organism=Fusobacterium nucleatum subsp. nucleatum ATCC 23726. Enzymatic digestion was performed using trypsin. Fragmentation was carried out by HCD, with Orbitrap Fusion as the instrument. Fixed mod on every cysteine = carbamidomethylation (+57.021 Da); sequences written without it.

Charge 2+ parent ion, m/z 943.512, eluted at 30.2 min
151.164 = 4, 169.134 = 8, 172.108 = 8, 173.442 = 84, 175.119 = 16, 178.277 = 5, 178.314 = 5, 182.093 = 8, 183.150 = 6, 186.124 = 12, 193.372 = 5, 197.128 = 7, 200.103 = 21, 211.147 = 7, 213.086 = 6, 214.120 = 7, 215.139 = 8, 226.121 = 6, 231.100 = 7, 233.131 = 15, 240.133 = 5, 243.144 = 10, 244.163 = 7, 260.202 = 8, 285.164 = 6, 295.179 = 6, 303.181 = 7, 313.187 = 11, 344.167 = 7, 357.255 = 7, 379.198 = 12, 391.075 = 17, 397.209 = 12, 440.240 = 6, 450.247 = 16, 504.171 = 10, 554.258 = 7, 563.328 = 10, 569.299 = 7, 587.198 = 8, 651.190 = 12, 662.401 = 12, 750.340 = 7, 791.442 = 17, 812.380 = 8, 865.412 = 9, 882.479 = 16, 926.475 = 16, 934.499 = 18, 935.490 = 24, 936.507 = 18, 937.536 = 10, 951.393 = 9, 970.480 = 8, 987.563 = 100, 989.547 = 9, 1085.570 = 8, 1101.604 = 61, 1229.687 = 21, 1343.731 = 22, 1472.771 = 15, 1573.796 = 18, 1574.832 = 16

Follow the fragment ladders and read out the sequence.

A neutral mass of 1885.009 Da follows from the precursor at m/z 943.512 with charge 2+.

From the C-terminus, the y series, with water plus one proton (19.018) as its origin:
y1 175.119: +156.101 = R
y2 303.181: +128.062 = Q
y3 450.247: +147.066 = F
y4 563.328: +113.081 = L/I
y5 662.401: +99.073 = V
y6 791.442: +129.041 = E
y8 987.563: +196.121 = a gap (could be P + V, in either order)
y9 1101.604: +114.041 = N
y10 1229.687: +128.083 = K
y11 1343.731: +114.044 = N
y12 1472.771: +129.040 = E
The last y ion falls 413.25 short of MH+, which corresponds to an unresolved gap

b series, N-terminal residue first, counted from a proton (1.007):
b2 200.103: +199.096 = a gap (could be A + Q, in either order)
b3 313.187: +113.084 = L/I

The complement of y 1472.771 lies 101.07 from b 313.187: T

Partial sequence: <199.096>LTENKN<196.121>EVLFQR. Read L as L or I.

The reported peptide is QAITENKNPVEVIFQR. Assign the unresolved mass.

199.096 Da is QA, whose residues add up to 199.096.
196.121 Da is PV, whose residues add up to 196.121.
Total: 1885.006 Da calculated, 1885.009 Da from the precursor.

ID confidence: 0.99
Assigned peaks:
987.563 y8
1101.604 y9
1343.731 y11
1229.687 y10
200.103 b2
934.499 precursor-H2O++
791.442 y6
450.247 y3
175.119 y1
1472.771 y12
662.401 y5
397.209 b4-NH3
313.187 b3
243.144 int NK
563.328 y4
215.139 int IT
182.093 b2-H2O
169.134 int PV-CO
172.108 a2
197.128 int PV
303.181 y2
231.100 int TE
295.179 b3-H2O
213.086 int TE-H2O